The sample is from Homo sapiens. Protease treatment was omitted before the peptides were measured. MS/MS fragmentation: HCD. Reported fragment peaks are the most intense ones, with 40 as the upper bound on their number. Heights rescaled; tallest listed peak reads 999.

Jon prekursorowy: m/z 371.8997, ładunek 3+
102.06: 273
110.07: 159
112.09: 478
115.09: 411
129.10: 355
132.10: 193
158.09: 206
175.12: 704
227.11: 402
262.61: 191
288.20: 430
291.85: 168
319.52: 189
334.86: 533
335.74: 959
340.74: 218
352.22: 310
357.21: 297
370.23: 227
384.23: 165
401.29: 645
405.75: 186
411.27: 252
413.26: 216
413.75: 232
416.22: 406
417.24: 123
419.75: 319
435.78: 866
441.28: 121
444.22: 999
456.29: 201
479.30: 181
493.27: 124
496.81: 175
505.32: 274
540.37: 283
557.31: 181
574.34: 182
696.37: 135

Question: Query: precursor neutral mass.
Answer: Mass (neutral) 1112.677 Da, computed as (m/z − 1.00728) × 3.

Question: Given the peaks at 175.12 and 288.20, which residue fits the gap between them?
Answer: For a gap of 113.08, the match is leucine or isoleucine (L/I), with residue mass 113.08.

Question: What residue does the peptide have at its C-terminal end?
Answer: Arginine, symbol R.

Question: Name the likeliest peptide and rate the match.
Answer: SRAELRLLR [very strong]

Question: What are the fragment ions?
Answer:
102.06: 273 Imm-E
110.07: 159 n/a
112.09: 478 Imm-R-NH3
115.09: 411 n/a
129.10: 355 n/a
132.10: 193 n/a
158.09: 206 b3 2+
175.12: 704 y1
227.11: 402 b2-NH3
262.61: 191 n/a
288.20: 430 y2
291.85: 168 n/a
319.52: 189 n/a
334.86: 533 n/a
335.74: 959 y5 2+
340.74: 218 n/a
352.22: 310 n/a
357.21: 297 b6 2+
370.23: 227 n/a
384.23: 165 n/a
401.29: 645 y3
405.75: 186 n/a
411.27: 252 n/a
413.26: 216 n/a
413.75: 232 b7 2+
416.22: 406 n/a
417.24: 123 n/a
419.75: 319 n/a
435.78: 866 y7 2+
441.28: 121 n/a
444.22: 999 b4
456.29: 201 n/a
479.30: 181 n/a
493.27: 124 n/a
496.81: 175 n/a
505.32: 274 y8-NH3 2+
540.37: 283 y4-NH3
557.31: 181 b5
574.34: 182 n/a
696.37: 135 b6-NH3

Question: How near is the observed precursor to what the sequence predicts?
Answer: The m/z calculates to 371.8999, so the error is -0.5 ppm.

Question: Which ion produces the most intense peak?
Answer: It is b4 at m/z 444.22: the first 4 residues (SRAE), charge 1+.

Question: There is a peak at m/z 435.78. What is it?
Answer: The peak at m/z 435.78 is y7 2+: the last 7 residues (AELRLLR), charge 2+.

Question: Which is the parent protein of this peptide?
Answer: Transforming growth factor beta-1 proprotein (TGFB1, P01137), residues 151 to 159.